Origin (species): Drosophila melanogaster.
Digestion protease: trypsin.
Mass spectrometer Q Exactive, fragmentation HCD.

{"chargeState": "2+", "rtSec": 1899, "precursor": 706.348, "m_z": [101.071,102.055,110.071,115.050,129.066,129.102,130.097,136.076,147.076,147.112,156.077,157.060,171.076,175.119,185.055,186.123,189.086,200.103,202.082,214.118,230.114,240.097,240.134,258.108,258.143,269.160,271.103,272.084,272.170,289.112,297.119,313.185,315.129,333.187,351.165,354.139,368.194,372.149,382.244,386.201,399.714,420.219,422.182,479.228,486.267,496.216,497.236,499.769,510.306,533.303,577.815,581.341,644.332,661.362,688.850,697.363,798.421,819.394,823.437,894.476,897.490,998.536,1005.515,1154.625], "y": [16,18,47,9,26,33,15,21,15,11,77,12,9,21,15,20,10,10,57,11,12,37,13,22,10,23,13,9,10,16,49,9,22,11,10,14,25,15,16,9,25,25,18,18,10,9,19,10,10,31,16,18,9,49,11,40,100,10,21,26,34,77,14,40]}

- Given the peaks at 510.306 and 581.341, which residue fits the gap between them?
  Between the peaks lies a gap of 71.035, matching alanine (A), for which the residue mass is 71.037.

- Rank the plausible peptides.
  SNSTQANQAQLLH
Match confidence: high, 99%
Also possible: -

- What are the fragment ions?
    101.071 imm. Q
  110.071 imm. H
  156.077 y1
  185.055 b2-17
  202.082 b2
  269.160 y2
  271.103 b3-18
  272.084 b3-17
  289.112 b3
  313.185 AQL internal
  372.149 b4-18
  382.244 y3
  510.306 y4
  581.341 y5
  823.437 y7
  894.476 y8
  1005.515 y9-17